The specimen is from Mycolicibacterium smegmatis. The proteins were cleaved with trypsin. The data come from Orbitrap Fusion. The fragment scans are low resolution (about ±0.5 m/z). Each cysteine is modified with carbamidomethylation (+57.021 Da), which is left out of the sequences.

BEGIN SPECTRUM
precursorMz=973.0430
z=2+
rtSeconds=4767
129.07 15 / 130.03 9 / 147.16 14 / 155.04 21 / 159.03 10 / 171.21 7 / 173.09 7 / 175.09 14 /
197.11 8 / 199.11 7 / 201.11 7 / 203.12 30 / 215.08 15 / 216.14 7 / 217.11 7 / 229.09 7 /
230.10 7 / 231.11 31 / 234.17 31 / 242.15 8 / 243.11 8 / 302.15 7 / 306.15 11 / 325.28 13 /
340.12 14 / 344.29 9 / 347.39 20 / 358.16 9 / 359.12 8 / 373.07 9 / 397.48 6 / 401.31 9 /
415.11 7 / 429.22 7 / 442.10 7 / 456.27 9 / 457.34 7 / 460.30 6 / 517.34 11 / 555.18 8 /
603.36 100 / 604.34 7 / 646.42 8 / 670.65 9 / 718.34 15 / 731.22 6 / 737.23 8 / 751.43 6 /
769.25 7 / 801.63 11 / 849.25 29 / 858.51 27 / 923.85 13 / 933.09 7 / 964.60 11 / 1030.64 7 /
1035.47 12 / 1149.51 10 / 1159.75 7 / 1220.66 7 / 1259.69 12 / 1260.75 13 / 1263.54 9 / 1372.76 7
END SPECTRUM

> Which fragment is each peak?
147.16 y1 | 234.17 y2 | 347.39 y3 | 460.30 y4 | 517.34 y5 | 646.42 y6 | 1030.64 y9 | 1259.69 y11 | 1372.76 y12 | 801.63 y15(2+) | 923.85 y17(2+) | 231.11 b2 | 344.29 b3 | 401.31 b4 | 129.07 y1-H2O | 217.11 y2-NH3 | 555.18 b6-H2O | 203.12 a2

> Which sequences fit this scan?
VMLGATITQLRDEGLLSK
Estimated confidence: 0.99

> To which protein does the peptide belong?
Carbamoyl phosphate synthase large chain (carB, A0QWS5), residues 882 to 899.

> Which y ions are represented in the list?
y1, y2, y3, y4, y5, y6, y9, y11, y12, y15 and y17.

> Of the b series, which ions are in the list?
b2, b3 and b4.

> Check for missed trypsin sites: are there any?
Missed cleavages: 1; C-terminal to R11.